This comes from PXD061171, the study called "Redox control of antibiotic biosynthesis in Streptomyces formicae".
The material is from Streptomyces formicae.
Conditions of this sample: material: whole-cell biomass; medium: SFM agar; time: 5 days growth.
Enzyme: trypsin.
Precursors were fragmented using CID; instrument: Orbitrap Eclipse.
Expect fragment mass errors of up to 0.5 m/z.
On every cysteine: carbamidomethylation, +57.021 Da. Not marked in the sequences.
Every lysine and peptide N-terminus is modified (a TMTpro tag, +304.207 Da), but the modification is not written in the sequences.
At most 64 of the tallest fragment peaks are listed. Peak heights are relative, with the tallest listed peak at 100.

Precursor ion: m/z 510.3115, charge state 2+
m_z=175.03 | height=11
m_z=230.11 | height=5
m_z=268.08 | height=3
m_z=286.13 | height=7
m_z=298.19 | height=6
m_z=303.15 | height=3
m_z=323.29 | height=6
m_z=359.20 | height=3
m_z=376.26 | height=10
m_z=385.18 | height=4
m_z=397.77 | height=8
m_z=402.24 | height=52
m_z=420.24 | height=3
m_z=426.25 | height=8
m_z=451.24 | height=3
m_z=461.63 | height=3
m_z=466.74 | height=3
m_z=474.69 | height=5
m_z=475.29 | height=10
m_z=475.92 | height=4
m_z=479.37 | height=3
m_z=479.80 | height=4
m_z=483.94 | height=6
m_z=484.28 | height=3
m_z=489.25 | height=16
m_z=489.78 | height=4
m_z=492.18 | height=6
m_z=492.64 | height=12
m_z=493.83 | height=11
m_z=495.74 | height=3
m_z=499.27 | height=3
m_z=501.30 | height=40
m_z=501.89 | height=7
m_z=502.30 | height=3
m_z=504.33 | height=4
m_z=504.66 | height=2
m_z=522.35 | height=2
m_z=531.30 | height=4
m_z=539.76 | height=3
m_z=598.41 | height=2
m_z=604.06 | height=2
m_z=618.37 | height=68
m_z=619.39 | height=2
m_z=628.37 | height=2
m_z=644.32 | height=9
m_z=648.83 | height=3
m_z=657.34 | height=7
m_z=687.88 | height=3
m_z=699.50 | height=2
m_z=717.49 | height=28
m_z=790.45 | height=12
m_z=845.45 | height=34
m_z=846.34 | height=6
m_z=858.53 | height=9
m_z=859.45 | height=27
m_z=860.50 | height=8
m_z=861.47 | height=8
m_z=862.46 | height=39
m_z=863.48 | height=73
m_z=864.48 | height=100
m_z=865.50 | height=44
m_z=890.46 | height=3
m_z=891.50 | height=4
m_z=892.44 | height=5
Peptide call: ALEVAGR (0.99)
Theoretical neutral mass: 1018.6096 Da | Intensity explained: 37% | From protein: Sporulation associated protein (KY5_3856, A0A291QBM6) | Taxon: Streptomyces formicae | Order not shown by the fragments: A5-G6
Peak assignments:
y1: 175.03
y3-NH3: 286.13
y3: 303.15
b1: 376.26
y4-NH3: 385.18
y4: 402.24
b2: 489.25
parent-H2O++: 501.30
y5: 531.30
b3: 618.37
b3 isotope: 619.39
y6: 644.32
b4-H2O: 699.50
b4: 717.49
b6: 845.45
b6 isotope: 846.34